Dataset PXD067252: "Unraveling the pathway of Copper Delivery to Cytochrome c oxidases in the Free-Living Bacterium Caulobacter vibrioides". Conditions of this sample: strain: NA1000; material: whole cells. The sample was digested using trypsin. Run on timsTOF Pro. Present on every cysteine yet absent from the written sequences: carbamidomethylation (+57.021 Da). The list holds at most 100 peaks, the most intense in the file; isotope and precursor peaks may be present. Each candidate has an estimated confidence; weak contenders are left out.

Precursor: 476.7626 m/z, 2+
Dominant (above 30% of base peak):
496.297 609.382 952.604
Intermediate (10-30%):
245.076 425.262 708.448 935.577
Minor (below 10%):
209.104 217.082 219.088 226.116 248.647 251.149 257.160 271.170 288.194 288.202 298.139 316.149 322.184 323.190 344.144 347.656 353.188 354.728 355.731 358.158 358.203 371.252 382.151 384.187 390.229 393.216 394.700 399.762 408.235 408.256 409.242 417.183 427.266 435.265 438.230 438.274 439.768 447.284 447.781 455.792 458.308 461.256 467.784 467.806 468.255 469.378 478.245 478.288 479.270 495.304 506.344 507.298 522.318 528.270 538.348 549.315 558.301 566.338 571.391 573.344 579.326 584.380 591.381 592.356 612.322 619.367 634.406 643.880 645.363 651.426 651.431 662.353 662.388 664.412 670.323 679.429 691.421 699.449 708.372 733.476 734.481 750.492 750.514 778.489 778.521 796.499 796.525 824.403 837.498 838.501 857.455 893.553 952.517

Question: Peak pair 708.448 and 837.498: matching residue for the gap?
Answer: The gap is 129.050, which matches glutamate (E), residue mass 129.043.

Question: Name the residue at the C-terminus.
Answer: It is arginine (R).

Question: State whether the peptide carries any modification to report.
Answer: No.

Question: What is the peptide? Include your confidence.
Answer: DEVIAHLR
ID confidence: confident

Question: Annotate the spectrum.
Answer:
mz,ion
209.104,internal AH
217.082,a2
245.076,b2
251.149,internal HL
288.202,y2
316.149,a3
322.184,internal IAH
344.144,b3
354.728,y6^2
408.235,y3-NH3
425.262,y3
478.288,y4-H2O
479.270,y4-NH3
496.297,y4
528.270,b5
592.356,y5-NH3
609.382,y5
691.421,y6-NH3
708.448,y6
837.498,y7
838.501,y7+i
952.517,precursor
Likely interfering peptide: RPQLALVR (2+, m/z 476.81): y4 458.308, b4 495.304, b5 566.338, y5 571.391, y6 699.449, b7 778.489, y7 796.499